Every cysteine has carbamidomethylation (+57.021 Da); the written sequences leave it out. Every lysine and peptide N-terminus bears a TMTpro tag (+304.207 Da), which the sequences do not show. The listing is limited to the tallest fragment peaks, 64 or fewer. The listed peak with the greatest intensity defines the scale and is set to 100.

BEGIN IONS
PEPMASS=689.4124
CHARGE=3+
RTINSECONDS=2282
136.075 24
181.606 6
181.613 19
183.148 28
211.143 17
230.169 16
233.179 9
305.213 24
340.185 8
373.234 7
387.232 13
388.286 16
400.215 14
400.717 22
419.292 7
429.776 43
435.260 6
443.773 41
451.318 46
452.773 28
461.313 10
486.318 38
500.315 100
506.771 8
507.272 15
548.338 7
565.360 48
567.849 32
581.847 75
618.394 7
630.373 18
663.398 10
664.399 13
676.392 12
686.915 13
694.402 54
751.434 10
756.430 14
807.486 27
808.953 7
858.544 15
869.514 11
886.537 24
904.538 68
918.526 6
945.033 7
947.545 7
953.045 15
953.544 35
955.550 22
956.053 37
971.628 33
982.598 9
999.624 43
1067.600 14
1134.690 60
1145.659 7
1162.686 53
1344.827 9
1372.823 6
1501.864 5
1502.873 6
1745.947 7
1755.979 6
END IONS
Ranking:
- RPSQLLYPLENK: 99%
Modified residues: only the fixed ones | Molecular formula: C82[13C]14H158N20[15N]4O25 | Intensity explained: 70% | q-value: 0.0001 | From protein: rRNA N(6)-adenosine-methyltransferase ZCCHC4 (ZCCHC4, Q9H5U6) | Residues: 156-167 | Order taken from the database: P2-Q4
Fragment matches:
b6^2	500.32
b7^2	581.85
y5	904.54
a7	1134.69
y3	694.40
b7	1162.69
y2	565.36
y1	451.32
b6	999.62
b5^2	443.77
a6	971.63
internal-PL-28	183.15
y5^2	452.77
y4	807.49
imm. Y	136.08
whole tag	305.21
b5	886.54
b8^2	630.37
internal-PL	211.14
a5	858.54
b4-17	756.43
y6	1067.60
b4^2	387.23
b9^2	686.92
y3-18	676.39
b5-17	869.51
b1	461.31
b10^2	751.43
b6-17	982.60
a9	1344.83
internal-PLE	340.19
y2-17	548.34
b7-17	1145.66
b10+i	1502.87
b9	1372.82
b5-17^2	435.26
b10	1501.86

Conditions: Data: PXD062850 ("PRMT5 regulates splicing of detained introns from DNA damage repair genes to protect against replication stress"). Biological source: Homo sapiens. Conditions of this sample: material: Merkel cell carcinoma cells. Cleaved with trypsin. Measured on Orbitrap Eclipse (HCD).